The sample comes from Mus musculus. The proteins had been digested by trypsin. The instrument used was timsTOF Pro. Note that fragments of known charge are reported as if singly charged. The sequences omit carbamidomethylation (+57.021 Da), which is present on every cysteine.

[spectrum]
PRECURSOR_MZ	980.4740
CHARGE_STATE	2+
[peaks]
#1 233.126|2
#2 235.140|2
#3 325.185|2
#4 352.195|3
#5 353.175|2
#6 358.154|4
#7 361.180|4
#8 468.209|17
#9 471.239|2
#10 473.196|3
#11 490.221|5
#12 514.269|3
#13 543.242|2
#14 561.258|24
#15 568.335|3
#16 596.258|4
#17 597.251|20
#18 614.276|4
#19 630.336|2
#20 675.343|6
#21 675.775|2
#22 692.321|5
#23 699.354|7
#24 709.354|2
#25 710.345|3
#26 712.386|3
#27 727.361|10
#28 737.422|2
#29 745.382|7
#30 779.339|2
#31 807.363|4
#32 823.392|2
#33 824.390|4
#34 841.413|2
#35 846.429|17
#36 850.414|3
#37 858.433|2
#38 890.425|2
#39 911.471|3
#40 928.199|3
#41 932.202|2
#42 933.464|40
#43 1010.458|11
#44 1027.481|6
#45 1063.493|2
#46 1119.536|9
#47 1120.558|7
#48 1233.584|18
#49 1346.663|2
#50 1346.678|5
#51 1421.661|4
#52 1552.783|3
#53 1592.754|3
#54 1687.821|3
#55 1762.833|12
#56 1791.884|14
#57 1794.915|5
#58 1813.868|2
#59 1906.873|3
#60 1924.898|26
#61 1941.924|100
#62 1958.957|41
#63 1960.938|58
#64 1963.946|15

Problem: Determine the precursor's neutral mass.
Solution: 1958.933 Da, where the mass equals 2 times (m/z − 1.00728).

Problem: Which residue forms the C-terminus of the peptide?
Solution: That is arginine (R).

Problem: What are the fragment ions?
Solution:
361.180	y3
490.221	y4
561.258	y5
745.382	y7
846.429	y8
933.464	y9
1119.536	y10
1233.584	y11
1346.663	y12
614.276	b5
727.361	b6
841.413	b7
1027.481	b8
473.196	y4-NH3
543.242	y5-H2O
1813.868	y16-H2O
352.195	b3-H2O
353.175	b3-NH3
468.209	b4-NH3
596.258	b5-H2O
597.251	b5-NH3
709.354	b6-H2O
823.392	b7-H2O
1010.458	b8-NH3

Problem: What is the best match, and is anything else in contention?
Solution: QQLDELNWSTALAEGER
Match probability: 99%
Close rivals: none

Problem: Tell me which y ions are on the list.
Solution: y3, y4, y5, y7, y8, y9, y10, y11 and y12.

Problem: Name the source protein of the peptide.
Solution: Synemin (Synm, Q70IV5), residues 69 to 85.

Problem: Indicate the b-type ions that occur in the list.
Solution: b5, b6, b7 and b8.

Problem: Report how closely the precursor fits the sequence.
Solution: theoretical_mz=980.4740; error=0.0 ppm.